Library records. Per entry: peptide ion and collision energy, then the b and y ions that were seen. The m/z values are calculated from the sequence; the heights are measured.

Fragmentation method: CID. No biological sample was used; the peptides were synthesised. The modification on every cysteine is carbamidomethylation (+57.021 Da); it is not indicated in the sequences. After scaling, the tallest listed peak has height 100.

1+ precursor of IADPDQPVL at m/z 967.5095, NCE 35
328.223 3 y3
397.208 1 b4
456.282 15 y4
512.235 2 b5
571.309 1 y5
640.294 100 b6
668.361 43 y6
737.346 7 b7
783.388 34 y7
836.415 59 b8
854.425 1 y8

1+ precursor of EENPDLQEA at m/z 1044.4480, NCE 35
347.156 2 y3
373.135 2 b3
460.240 3 y4
575.267 1 y5
585.215 3 b5
672.320 100 y6
698.299 56 b6
786.363 38 y7
826.358 71 b7
955.400 92 b8

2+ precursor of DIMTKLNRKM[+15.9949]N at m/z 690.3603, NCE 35
229.118 4 b2
280.096 5 y2
295.154 1 b5++
360.159 7 b3
396.213 1 y6++
408.191 4 y3
460.261 2 y7++
461.206 7 b4
486.768 1 b8++
510.785 13 y8++
550.816 27 b9++
564.292 6 y4
576.305 22 y9++
589.301 11 b5
624.334 73 b10++
632.847 100 y10++
678.335 29 y5
702.385 6 b6
791.419 33 y6
816.428 4 b7
919.514 13 y7
972.530 9 b8
1020.562 12 y8
1100.625 14 b9
1151.602 3 y9
1247.660 2 b10

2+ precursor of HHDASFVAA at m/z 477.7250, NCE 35
161.092 6 y2
231.098 1 b4++
260.160 1 y3
275.125 1 b2
348.148 1 b6++
390.152 1 b3
397.683 38 b7++
407.229 1 y4
433.201 100 b8++
461.189 1 b4
494.261 1 y5
548.221 1 b5
565.298 1 y6
680.325 1 y7
695.290 5 b6
794.358 21 b7
817.384 1 y8
865.395 1 b8

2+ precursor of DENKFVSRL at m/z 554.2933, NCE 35
244.111 2 b4++
245.077 11 b2
288.203 3 y2
311.190 1 y5++
317.645 1 b5++
359.120 6 b3
367.179 3 b6++
375.235 29 y3
375.237 29 y6++
410.695 1 b7++
432.259 53 y7++
474.303 49 y4
488.746 22 b8++
496.780 26 y8++
621.372 100 y5
634.283 11 b5
733.352 7 b6
749.467 14 y6
820.384 1 b7
863.510 7 y7
976.485 1 b8

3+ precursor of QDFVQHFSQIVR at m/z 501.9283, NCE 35
175.119 8 y1
194.139 1 y3++
244.093 5 b2
258.169 4 y4++
274.187 13 y2
301.685 2 y5++
375.219 13 y6++
378.177 7 b6++
387.271 31 y3
391.161 4 b3
443.748 40 y7++
451.711 8 b7++
490.230 100 b4
507.778 18 y8++
515.330 24 y4
557.312 53 y9++
559.257 2 b9++
602.362 49 y5
615.799 1 b10++
618.288 2 b5
630.846 46 y10++
665.333 1 b11++
749.430 40 y6
755.347 5 b6
886.489 4 y7
902.416 1 b7
1014.548 1 y8

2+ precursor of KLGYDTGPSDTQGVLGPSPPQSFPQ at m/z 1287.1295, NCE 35
391.198 3 y3
462.271 1 b4
478.230 1 y4
577.298 9 b5
606.288 1 y5
632.296 1 b12++
678.346 4 b6
703.341 4 y6
710.341 1 b14++
735.367 3 b7
795.394 1 b16++
800.394 93 y7
832.420 1 b8
843.920 1 b17++
887.426 2 y8
887.436 2 b18++
919.452 4 b9
935.963 1 b19++
984.479 26 y9
984.489 26 b20++
1034.479 20 b10
1041.500 87 y10
1135.527 9 b11
1154.584 49 y11
1253.652 3 y12
1263.585 16 b12
1310.674 9 y13
1320.607 5 b13
1419.675 58 b14
1438.733 3 y14
1532.759 100 b15
1539.780 9 y15
1589.781 36 b16
1654.807 2 y16
1686.833 2 b17
1741.839 1 y17
1773.865 54 b18
1838.892 2 y18
1870.918 2 b19
1895.913 3 y19
1967.971 1 b20
1996.961 5 y20

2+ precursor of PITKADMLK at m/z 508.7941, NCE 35
147.113 2 y1
211.144 16 b2
256.166 1 b5++
260.197 3 y2
289.154 1 y5++
312.192 6 b3
353.202 5 y6++
379.199 1 b7++
391.237 26 y3
403.726 8 y7++
435.741 4 b8++
440.287 6 b4
460.268 13 y8++
577.301 21 y5
626.351 30 b6
705.396 19 y6
757.391 6 b7
806.444 100 y7
870.475 28 b8
919.528 4 y8

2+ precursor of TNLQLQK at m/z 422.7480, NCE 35
147.113 17 y1
216.098 44 b2
275.171 9 y2
315.203 5 y5++
329.182 12 b3
372.224 4 y6++
388.255 18 y3
457.241 6 b4
516.314 27 y4
570.325 8 b5
629.398 100 y5
698.383 22 b6
743.441 4 y6

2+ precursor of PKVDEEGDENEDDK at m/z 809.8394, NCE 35
226.155 1 b2
262.140 23 y2
325.223 17 b3
377.167 12 y3
378.182 1 b7++
435.696 1 b8++
440.250 34 b4
461.175 1 y8++
500.217 2 b9++
506.209 7 y4
525.697 1 y9++
557.238 1 b10++
569.293 26 b5
620.252 28 y5
647.731 1 y11++
679.273 10 b12++
698.336 39 b6
736.787 69 b13++
749.295 56 y6
755.357 9 b7
761.313 41 y13++
864.322 13 y7
870.384 62 b8
921.343 77 y8
999.427 25 b9
1050.386 55 y9
1113.469 11 b10
1179.428 63 y10
1242.512 30 b11
1294.455 67 y11
1357.539 80 b12
1393.524 100 y12
1472.566 34 b13
1521.619 2 y13